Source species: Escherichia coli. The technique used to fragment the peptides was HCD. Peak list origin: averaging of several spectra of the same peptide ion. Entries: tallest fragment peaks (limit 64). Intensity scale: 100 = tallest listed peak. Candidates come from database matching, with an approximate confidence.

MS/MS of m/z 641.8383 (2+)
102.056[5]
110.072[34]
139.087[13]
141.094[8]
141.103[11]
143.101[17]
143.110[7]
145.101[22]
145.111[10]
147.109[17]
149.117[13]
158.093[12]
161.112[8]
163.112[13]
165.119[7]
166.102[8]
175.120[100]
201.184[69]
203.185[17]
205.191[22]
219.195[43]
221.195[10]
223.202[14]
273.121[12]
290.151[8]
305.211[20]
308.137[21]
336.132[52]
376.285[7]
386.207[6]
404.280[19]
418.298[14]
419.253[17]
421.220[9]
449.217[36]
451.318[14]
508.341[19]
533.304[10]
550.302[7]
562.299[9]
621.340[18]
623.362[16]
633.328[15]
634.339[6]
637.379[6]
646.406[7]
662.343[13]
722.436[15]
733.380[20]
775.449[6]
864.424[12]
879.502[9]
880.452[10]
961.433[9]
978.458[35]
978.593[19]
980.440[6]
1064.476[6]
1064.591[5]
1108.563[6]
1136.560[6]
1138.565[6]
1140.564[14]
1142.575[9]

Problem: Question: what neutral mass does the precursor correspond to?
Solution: Using (m/z − 1.00728) × 2, the mass is 1281.662 Da.

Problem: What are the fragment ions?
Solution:
imm(E) 102.06
y1-NH3 158.09
y1 175.12
y2-NH3 273.12
y2 290.15
intact tag 305.21
y3-NH3 386.21
b1 419.25
b2 533.30
y4 550.30
y5 621.34
prec-NH3++ 633.33
b3 662.34
b4 733.38
y7 864.42
b5 880.45
b7 1108.56

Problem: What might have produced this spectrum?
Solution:
- [iTRAQ8plex]-NNEAFLDR: very strong, 99%

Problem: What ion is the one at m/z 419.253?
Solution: Peak m/z 419.253 -> b1: the first residue (N), charge 1+.

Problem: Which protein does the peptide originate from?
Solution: Serine/threonine kinase YeaG (yeaG, P0ACY3), residues 316 to 323.

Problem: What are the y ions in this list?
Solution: y1, y2, y4, y5 and y7.

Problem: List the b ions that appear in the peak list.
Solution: b1, b2, b3, b4, b5 and b7.